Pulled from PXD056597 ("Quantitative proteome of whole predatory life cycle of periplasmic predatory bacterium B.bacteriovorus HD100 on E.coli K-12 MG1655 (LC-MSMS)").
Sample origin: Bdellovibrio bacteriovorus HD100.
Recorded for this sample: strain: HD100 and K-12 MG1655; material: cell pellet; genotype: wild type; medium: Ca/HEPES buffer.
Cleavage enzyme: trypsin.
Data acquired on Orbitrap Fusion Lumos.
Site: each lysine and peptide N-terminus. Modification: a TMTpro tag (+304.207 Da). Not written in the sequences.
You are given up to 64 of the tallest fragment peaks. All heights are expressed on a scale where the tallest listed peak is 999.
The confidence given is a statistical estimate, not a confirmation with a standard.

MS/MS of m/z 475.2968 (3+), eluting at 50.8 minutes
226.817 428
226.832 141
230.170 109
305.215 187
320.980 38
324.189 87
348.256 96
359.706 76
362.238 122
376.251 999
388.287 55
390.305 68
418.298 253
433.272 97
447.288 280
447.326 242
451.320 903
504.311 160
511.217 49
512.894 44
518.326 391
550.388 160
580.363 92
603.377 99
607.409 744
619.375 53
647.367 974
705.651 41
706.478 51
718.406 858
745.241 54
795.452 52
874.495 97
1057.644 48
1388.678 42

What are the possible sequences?
AAAEAVGVK
Confidence: 0.99

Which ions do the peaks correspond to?
305.215,whole tag
348.256,a(1)
376.251,b(1)
447.288,b(2)
451.320,y(1)
518.326,b(3)
550.388,y(2)
607.409,y(3)
619.375,a(4)
647.367,b(4)
706.478,y(4)
718.406,b(5)
874.495,b(7)

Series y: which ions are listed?
y1, y2, y3 and y4.

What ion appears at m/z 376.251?
At m/z 376.251: b(1), corresponding to the first residue (A), charge 1+.